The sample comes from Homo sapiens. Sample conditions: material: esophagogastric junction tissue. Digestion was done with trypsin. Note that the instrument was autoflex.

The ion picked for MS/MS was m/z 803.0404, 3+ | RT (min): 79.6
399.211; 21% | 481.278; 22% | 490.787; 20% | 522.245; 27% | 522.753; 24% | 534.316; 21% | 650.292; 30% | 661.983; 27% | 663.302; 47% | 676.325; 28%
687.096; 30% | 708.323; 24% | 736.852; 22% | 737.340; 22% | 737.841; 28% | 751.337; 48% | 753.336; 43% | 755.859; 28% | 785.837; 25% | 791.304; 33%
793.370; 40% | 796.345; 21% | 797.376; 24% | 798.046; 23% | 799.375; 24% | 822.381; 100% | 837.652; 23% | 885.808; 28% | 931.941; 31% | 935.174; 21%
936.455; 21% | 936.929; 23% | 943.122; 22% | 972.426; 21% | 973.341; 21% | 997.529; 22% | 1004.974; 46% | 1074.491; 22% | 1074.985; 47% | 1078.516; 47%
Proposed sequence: unknown
Neutral mass: 2406.099 Da